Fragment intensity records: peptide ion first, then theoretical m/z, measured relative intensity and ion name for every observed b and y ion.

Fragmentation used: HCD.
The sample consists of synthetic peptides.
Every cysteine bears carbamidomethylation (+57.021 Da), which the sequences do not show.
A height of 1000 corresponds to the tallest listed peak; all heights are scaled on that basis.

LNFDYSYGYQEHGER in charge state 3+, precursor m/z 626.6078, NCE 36
x=175.119 y=240 = y1
x=181.095 y=30 = y3^2
x=228.134 y=620 = b2
x=249.625 y=40 = y4^2
x=304.162 y=50 = y2
x=361.183 y=430 = y3
x=375.203 y=30 = b3
x=378.175 y=40 = y6^2
x=459.707 y=140 = y7^2
x=488.218 y=280 = y8^2
x=490.230 y=10 = b4
x=498.242 y=620 = y4
x=569.749 y=250 = y9^2
x=613.265 y=180 = y10^2
x=627.284 y=410 = y5
x=694.797 y=80 = y11^2
x=740.325 y=10 = b6
x=752.310 y=50 = y12^2
x=755.343 y=470 = y6
x=918.406 y=270 = y7
x=975.428 y=1000 = y8
x=1138.491 y=400 = y9
x=1225.523 y=340 = y10
x=1388.587 y=70 = y11
x=1503.614 y=60 = y12

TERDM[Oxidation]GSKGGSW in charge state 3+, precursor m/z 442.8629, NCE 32
x=205.097 y=1000 = y1
x=231.098 y=170 = b2
x=251.616 y=160 = b4^2
x=292.129 y=400 = y2
x=387.199 y=170 = b3
x=413.182 y=40 = y8^2
x=461.208 y=50 = b8^2
x=489.719 y=120 = b9^2
x=502.226 y=710 = b4
x=518.230 y=120 = b10^2
x=534.267 y=240 = y5
x=548.746 y=570 = y10^2
x=561.746 y=120 = b11^2
x=613.267 y=790 = y11^2
x=621.299 y=170 = y6
x=649.261 y=100 = b5
x=678.321 y=260 = y7
x=706.282 y=200 = b6
x=793.315 y=450 = b7
x=921.409 y=60 = b8

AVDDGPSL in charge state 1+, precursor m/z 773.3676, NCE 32
x=171.113 y=140 = b2
x=219.134 y=130 = y2
x=286.140 y=60 = b3
x=316.187 y=1000 = y3
x=373.208 y=290 = y4
x=401.167 y=70 = b4
x=458.188 y=70 = b5
x=488.235 y=60 = y5
x=555.241 y=10 = b6
x=603.262 y=80 = y6
x=642.273 y=50 = b7

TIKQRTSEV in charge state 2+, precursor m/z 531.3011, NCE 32
x=118.086 y=30 = y1
x=215.139 y=120 = b2
x=408.240 y=20 = b7^2
x=424.235 y=580 = y7^2
x=471.293 y=20 = b4
x=472.762 y=100 = b8^2
x=480.777 y=90 = y8^2
x=591.310 y=90 = y5
x=627.394 y=20 = b5
x=719.368 y=410 = y6
x=728.441 y=10 = b6
x=815.473 y=30 = b7
x=847.463 y=1000 = y7
x=944.516 y=30 = b8
x=960.547 y=20 = y8

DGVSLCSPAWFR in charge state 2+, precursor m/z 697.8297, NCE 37
x=173.056 y=140 = b2
x=175.119 y=190 = y1
x=272.124 y=180 = b3
x=322.187 y=140 = y2
x=359.156 y=120 = b4
x=508.267 y=80 = y3
x=579.304 y=40 = y4
x=676.357 y=520 = y5
x=763.389 y=540 = y6
x=923.419 y=1000 = y7
x=1036.503 y=300 = y8
x=1123.535 y=640 = y9

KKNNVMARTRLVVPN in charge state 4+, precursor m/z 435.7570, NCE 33
x=129.102 y=540 = b2^2
x=133.061 y=140 = y1
x=186.124 y=40 = b3^2
x=230.114 y=250 = y2
x=243.145 y=10 = b4^2
x=257.197 y=40 = b2
x=292.679 y=20 = b5^2
x=400.565 y=40 = b10^3
x=438.259 y=70 = b11^3
x=471.282 y=600 = b12^3
x=485.283 y=20 = b4
x=504.305 y=1000 = b13^3
x=513.314 y=30 = y9^2
x=536.656 y=20 = b14^3
x=578.835 y=180 = y10^2
x=628.369 y=140 = y11^2
x=706.419 y=80 = b12^2
x=755.954 y=20 = b13^2

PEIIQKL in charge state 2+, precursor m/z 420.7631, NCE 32
x=132.102 y=150 = y1
x=227.103 y=1000 = b2
x=260.197 y=500 = y2
x=340.187 y=700 = b3
x=388.255 y=160 = y3
x=453.271 y=160 = b4
x=501.340 y=180 = y4
x=581.329 y=50 = b5
x=614.424 y=160 = y5
x=709.424 y=30 = b6
x=743.466 y=140 = y6

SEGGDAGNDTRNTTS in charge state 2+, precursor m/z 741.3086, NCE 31
x=207.098 y=200 = y2
x=217.082 y=750 = b2
x=274.103 y=210 = b3
x=308.145 y=40 = y3
x=331.125 y=60 = b4
x=446.152 y=210 = b5
x=483.218 y=50 = y9^2
x=517.189 y=120 = b6
x=578.289 y=160 = y5
x=587.740 y=40 = b12^2
x=633.271 y=50 = y13^2
x=638.263 y=190 = b13^2
x=679.337 y=460 = y6
x=688.787 y=60 = b14^2
x=794.364 y=280 = y7
x=908.407 y=250 = y8
x=965.428 y=1000 = y9
x=1036.465 y=550 = y10
x=1060.429 y=100 = b11
x=1151.492 y=190 = y11
x=1174.472 y=80 = b12
x=1208.514 y=170 = y12
x=1265.535 y=440 = y13

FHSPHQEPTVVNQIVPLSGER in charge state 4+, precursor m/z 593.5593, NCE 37
x=175.119 y=90 = y1
x=181.095 y=20 = y3^2
x=285.135 y=170 = b2
x=329.680 y=120 = y6^2
x=361.183 y=20 = y3
x=367.672 y=10 = b6^2
x=372.167 y=50 = b3
x=379.214 y=10 = y7^2
x=432.193 y=60 = b7^2
x=448.215 y=140 = y4
x=480.720 y=20 = b8^2
x=501.244 y=20 = b13^3
x=531.244 y=180 = b9^2
x=561.299 y=90 = y5
x=580.778 y=310 = b10^2
x=606.278 y=30 = b5
x=630.312 y=170 = b11^2
x=658.352 y=1000 = y6
x=687.333 y=100 = b12^2
x=734.337 y=40 = b6
x=751.363 y=90 = b13^2
x=757.420 y=240 = y7
x=863.379 y=90 = b7
x=870.504 y=40 = y8
x=1061.480 y=20 = b9
x=1160.548 y=50 = b10
x=1259.617 y=20 = b11
x=1373.660 y=20 = b12

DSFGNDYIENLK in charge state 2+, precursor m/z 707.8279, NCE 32
x=147.113 y=260 = y1
x=203.066 y=310 = b2
x=260.197 y=260 = y2
x=350.135 y=60 = b3
x=374.240 y=630 = y3
x=407.156 y=120 = b4
x=503.282 y=920 = y4
x=606.798 y=50 = y10^2
x=616.366 y=700 = y5
x=636.226 y=50 = b6
x=779.430 y=610 = y6
x=799.289 y=20 = b7
x=894.457 y=430 = y7
x=1008.500 y=370 = y8
x=1065.521 y=1000 = y9
x=1212.589 y=120 = y10

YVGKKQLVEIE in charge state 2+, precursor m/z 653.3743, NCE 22
x=148.060 y=90 = y1
x=261.145 y=270 = y2
x=263.139 y=250 = b2
x=320.160 y=20 = b3
x=390.187 y=110 = y3
x=448.255 y=20 = b4
x=458.784 y=30 = b8^2
x=489.255 y=30 = y4
x=522.308 y=220 = y9^2
x=523.306 y=310 = b9^2
x=571.843 y=70 = y10^2
x=576.350 y=30 = b5
x=579.848 y=1000 = b10^2
x=602.340 y=20 = y5
x=704.409 y=30 = b6
x=730.398 y=20 = y6
x=817.493 y=70 = b7
x=858.493 y=40 = y7
x=916.561 y=240 = b8
x=1043.609 y=140 = y9
x=1045.604 y=180 = b9
x=1158.688 y=20 = b10

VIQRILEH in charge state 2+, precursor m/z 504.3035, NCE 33
x=156.077 y=1000 = y1
x=249.163 y=30 = b4^2
x=285.119 y=100 = y2
x=398.203 y=30 = y3
x=497.319 y=140 = b4
x=511.287 y=20 = y4
x=610.404 y=210 = b5
x=723.488 y=210 = b6
x=852.530 y=460 = b7